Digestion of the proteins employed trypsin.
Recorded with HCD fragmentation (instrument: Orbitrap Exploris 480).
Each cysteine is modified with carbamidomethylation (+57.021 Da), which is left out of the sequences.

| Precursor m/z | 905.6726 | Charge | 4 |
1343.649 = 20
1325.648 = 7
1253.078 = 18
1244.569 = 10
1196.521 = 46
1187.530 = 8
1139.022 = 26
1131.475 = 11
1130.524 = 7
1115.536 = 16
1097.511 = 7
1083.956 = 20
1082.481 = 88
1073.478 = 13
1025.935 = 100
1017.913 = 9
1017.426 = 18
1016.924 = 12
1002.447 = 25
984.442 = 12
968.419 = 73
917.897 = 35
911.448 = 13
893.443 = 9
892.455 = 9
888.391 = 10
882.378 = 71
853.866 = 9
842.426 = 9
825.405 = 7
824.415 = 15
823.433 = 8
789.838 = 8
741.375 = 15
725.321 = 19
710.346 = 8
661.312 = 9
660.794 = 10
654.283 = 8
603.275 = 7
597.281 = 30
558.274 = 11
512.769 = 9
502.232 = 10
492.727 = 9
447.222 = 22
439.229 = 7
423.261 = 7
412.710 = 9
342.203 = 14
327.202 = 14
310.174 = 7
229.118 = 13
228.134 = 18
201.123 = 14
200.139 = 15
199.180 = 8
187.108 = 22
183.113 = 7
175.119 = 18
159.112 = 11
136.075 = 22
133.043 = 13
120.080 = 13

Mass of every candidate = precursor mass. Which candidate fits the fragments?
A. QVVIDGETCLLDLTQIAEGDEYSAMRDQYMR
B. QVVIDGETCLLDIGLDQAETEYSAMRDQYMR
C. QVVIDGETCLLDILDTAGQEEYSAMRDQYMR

C, namely QVVIDGETCLLDILDTAGQEEYSAMRDQYMR. The b and y ions that match come to 15 for A, 15 for B and 21 for C.

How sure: 0.99
Assigned peaks: 133.043 -> immonium C(cam) | 136.075 -> immonium Y | 175.119 -> y1 | 200.139 -> a2 | 201.123 -> int ID-28 | 228.134 -> b2 | 229.118 -> int ID | 310.174 -> b3-17 | 327.202 -> b3 | 342.203 -> int LLD | 423.261 -> b4-17 | 502.232 -> int CLLD | 597.281 -> y4 | 660.794 -> y10^2 | 725.321 -> y11^2 | 741.375 -> b7 | 789.838 -> y12^2 | 824.415 -> b8-18 | 825.405 -> b8-17 | 842.426 -> b8 | 853.866 -> y13^2 | 882.378 -> y14^2 | 917.897 -> y15^2 | 968.419 -> y16^2 | 984.442 -> b9-18 | 1002.447 -> b9 | 1016.924 -> y17-18^2 | 1017.426 -> y17-17^2 | 1025.935 -> y17^2 | 1073.478 -> y18-18^2 | 1082.481 -> y18^2 | 1115.536 -> b10 | 1139.022 -> y19^2 | 1187.530 -> y20-18^2 | 1196.521 -> y20^2 | 1244.569 -> y21-17^2 | 1253.078 -> y21^2 | 1325.648 -> b12-18 | 1343.649 -> b12